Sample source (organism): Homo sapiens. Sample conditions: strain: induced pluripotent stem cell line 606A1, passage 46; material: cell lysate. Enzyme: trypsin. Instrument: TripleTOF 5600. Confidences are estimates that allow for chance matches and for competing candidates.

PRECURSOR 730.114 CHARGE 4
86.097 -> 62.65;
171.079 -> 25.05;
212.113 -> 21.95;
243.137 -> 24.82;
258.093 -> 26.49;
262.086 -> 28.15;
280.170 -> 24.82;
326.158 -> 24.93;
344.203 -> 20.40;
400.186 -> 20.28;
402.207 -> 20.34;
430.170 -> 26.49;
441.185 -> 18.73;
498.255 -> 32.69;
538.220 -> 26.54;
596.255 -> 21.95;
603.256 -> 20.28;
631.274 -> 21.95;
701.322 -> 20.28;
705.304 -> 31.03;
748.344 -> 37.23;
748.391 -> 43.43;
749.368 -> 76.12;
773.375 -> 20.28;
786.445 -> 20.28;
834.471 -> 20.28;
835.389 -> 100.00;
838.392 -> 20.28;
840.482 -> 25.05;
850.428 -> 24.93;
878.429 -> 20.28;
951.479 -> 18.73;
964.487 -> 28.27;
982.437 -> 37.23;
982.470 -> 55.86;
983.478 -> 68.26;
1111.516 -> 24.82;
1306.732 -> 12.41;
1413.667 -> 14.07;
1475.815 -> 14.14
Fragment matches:
- 835.39: y8
- 983.48: y9 isotope
- 86.10: imm(L/I)
- 982.47: y9
- 748.34: y7
- 262.09: b2
- 538.22: y5
- 430.17: b4
- 326.16: y6 2+
Proposed peptides:
#1 TC(+57.02)APLAVLQGHSASITSLQFSPLC(+57.02)SGSK [tentative, 60%]
Measured neutral mass: 2916.427 Da